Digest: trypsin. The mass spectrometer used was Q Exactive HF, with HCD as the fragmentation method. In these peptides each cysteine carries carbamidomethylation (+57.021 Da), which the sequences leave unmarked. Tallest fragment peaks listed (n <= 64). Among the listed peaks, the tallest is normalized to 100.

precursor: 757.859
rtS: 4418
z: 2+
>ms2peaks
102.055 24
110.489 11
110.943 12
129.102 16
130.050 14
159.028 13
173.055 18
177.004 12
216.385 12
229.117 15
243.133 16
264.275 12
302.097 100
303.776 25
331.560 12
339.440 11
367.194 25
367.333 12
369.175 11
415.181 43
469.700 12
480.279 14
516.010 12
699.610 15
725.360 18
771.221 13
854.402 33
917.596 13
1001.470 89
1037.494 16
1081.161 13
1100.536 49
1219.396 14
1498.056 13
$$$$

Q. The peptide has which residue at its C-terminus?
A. It is lysine (K).

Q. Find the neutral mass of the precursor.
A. Applying (m/z − 1.00728) × 2 yields 1513.703 Da.

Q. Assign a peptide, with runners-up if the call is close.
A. DGELVFENMLGYK (firm, 99%)

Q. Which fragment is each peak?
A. b3 at 302.097, y8 at 1001.470, y9 at 1100.536, b4 at 415.181, y7 at 854.402, y3 at 367.194, imm E at 102.055, y6 at 725.360, b2 at 173.055, y1-H2O at 129.102, internal-EL at 243.133, y4 at 480.279